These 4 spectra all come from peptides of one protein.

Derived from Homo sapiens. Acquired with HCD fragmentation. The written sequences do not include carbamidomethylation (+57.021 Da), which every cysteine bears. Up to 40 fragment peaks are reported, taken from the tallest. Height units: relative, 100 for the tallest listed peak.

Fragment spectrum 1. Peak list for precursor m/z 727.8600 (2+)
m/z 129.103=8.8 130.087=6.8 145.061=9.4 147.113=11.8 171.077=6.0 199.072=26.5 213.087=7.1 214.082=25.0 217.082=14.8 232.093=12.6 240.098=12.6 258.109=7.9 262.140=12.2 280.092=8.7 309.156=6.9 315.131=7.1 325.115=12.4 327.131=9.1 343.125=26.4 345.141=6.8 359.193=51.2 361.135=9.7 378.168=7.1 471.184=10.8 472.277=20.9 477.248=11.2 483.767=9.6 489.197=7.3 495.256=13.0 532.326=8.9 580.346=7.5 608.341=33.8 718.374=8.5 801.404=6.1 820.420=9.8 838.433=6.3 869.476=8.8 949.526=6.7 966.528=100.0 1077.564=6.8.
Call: SGSEQPPNSVLPDK (firm, 99%)
Fragment matches: y1-H2O = 129.103; y1-NH3 = 130.087; b2 = 145.061; y1 = 147.113; internal SE-H2O = 199.072; internal PD = 213.087; b3-H2O = 214.082; internal SE = 217.082; b3 = 232.093; internal EQ-H2O = 240.098; internal EQ = 258.109; y2 = 262.140; internal PPN = 309.156; internal SEQ-H2O = 327.131; b4-H2O = 343.125; internal SEQ = 345.141; y3 = 359.193; b4 = 361.135; b5-H2O = 471.184; y4 = 472.277; y9++ = 483.767; b5 = 489.197; internal PPNSV = 495.256; internal PPNSVL = 608.341; y8 = 869.476; y9 = 966.528; y10-NH3 = 1077.564

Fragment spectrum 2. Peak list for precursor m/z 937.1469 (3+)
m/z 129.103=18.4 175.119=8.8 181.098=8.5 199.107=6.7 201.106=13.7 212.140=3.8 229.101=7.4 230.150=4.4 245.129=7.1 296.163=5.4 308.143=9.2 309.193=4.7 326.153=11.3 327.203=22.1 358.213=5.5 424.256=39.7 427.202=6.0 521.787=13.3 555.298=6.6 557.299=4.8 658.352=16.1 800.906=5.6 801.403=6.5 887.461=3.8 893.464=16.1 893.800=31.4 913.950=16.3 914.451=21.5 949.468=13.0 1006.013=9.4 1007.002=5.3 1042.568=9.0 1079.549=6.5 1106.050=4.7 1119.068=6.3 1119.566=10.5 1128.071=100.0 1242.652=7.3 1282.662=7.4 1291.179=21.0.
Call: MPPTKPFLAPETTSPGDRVETPVGER (firm, 99%)
Fragment matches: y1 = 175.119; y3++ = 181.098; internal PT = 199.107; a2 = 201.106; internal TK-H2O = 212.140; b2 = 229.101; internal TK = 230.150; internal PF = 245.129; internal PPT = 296.163; b3-H2O = 308.143; internal PTK-H2O = 309.193; b3 = 326.153; internal PTK = 327.203; internal PFL = 358.213; internal PPTK = 424.256; b4 = 427.202; y9++ = 521.787; b5 = 555.298; y5 = 557.299; y6 = 658.352; y15++ = 800.906; y15++ isotope = 801.403; y25+++ = 893.464; y25+++ isotope = 893.800; y17++ = 913.950; y17++ isotope = 914.451; y18++ = 949.468; y19++ = 1006.013; y9 = 1042.568; y20++ = 1079.549; y21-H2O++ = 1119.068; y21-NH3++ = 1119.566; y21++ = 1128.071; y23++ = 1242.652; y24-NH3++ = 1282.662; y24++ = 1291.179

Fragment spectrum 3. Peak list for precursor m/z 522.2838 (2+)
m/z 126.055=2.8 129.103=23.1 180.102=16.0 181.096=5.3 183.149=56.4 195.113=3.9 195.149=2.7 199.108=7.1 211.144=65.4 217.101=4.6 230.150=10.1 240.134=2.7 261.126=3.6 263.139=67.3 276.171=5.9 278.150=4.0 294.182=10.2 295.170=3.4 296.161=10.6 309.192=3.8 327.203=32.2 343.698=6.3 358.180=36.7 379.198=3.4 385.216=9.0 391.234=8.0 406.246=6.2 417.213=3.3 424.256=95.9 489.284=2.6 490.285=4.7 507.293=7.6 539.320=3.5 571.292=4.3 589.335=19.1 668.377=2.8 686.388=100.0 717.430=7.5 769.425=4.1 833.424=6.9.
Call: PLM[Oxidation]PPTKPF (firm, 99%)
Fragment matches: internal PT-H2O = 181.096; a2 = 183.149; internal PP = 195.113; internal PT = 199.108; b2 = 211.144; internal TK = 230.150; internal LM[Oxidation] = 261.126; y2 = 263.139; internal PPT-H2O = 278.150; b3-CH4SO = 294.182; y5++ = 295.170; internal PPT = 296.161; internal PTK-H2O = 309.192; internal PTK = 327.203; y6++ = 343.698; b3 = 358.180; y7-CH4SO++ = 385.216; y3 = 391.234; y7++ = 417.213; internal PPTK = 424.256; prec-CH4SO++ = 490.285; y5 = 589.335; y6-H2O = 668.377; y6 = 686.388; b7-CH4SO = 717.430; y7-CH4SO = 769.425; y7 = 833.424

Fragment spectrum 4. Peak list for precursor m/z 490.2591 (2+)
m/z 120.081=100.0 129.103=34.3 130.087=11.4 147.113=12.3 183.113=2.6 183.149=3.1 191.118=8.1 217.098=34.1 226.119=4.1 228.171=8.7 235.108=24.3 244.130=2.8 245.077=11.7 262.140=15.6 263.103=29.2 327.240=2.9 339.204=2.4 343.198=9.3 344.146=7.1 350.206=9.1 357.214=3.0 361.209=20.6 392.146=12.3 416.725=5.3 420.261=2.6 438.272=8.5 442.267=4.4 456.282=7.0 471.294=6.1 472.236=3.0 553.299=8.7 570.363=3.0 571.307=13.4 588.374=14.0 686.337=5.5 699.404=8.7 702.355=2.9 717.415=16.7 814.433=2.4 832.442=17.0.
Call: FDEVKVDK (firm, 99%)
Fragment matches: imm F = 120.081; y1-H2O = 129.103; y1-NH3 = 130.087; y1 = 147.113; internal VK = 228.171; a2 = 235.108; y2-H2O = 244.130; internal DE = 245.077; y2 = 262.140; b2 = 263.103; internal VKV = 327.240; internal EVK-H2O = 339.204; y3-H2O = 343.198; internal DEV = 344.146; y6-H2O++ = 350.206; internal EVK = 357.214; y3 = 361.209; b3 = 392.146; y7++ = 416.725; internal VKVD = 442.267; internal EVKV = 456.282; y4-H2O = 471.294; y5-H2O = 570.363; y5 = 588.374; y6-H2O = 699.404; y6 = 717.415; y7-H2O = 814.433; y7 = 832.442

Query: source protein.
Pleckstrin homology domain-containing family O member 2 (PLEKHO2, Q8TD55).

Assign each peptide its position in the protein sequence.
FDEVKVDK (126-133), PLMPPTKPF (202-210), MPPTKPFLAPETTSPGDRVETPVGER (204-229), SGSEQPPNSVLPDK (256-269).

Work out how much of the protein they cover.
The peptides cover 50 of the 490 residues, i.e. 10%.